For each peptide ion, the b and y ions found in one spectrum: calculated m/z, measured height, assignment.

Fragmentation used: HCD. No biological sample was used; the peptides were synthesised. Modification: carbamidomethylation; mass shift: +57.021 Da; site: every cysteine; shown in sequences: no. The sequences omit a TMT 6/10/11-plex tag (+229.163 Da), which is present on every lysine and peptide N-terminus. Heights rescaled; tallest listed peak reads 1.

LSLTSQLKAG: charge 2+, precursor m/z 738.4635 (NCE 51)
343.254 : 0.72 (b1);
430.286 : 1.00 (b2);
504.334 : 0.20 (y3);
543.370 : 0.39 (b3);
617.418 : 0.09 (y4);
644.418 : 0.30 (b4);
731.450 : 0.16 (b5);
832.509 : 0.06 (y6);
859.509 : 0.08 (b6)

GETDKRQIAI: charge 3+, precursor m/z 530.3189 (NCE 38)
132.102 : 0.05 (y1);
203.139 : 0.06 (y2);
287.192 : 0.02 (b1);
416.234 : 0.09 (b2);
479.324 : 1.00 (y6(2+));
495.287 : 0.11 (b5(2+));
517.282 : 0.03 (b3);
536.837 : 0.01 (y7(2+));
573.338 : 0.08 (b6(2+));
587.361 : 0.05 (y8(2+));
600.383 : 0.01 (y5);
632.309 : 0.43 (b4);
637.367 : 0.01 (b7(2+));
651.883 : 0.02 (y9(2+))

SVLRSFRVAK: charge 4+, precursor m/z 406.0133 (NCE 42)
317.202 : 0.99 (b1);
343.232 : 0.32 (b4(2+));
351.745 : 0.06 (y4(2+));
359.224 : 0.14 (b7(3+));
364.900 : 0.02 (y7(3+));
376.276 : 0.76 (y1);
386.748 : 0.16 (b5(2+));
402.594 : 0.03 (y8(3+));
415.926 : 0.03 (b9(3+));
416.271 : 1.00 (b2);
425.279 : 0.10 (y5(2+));
435.617 : 0.04 (y9(3+));
447.313 : 0.90 (y2);
460.282 : 0.18 (b6(2+));
468.795 : 0.93 (y6(2+));
529.355 : 0.22 (b3);
538.332 : 0.29 (b7(2+));
546.381 : 0.38 (y3);
623.385 : 0.04 (b9(2+));
685.456 : 0.07 (b4)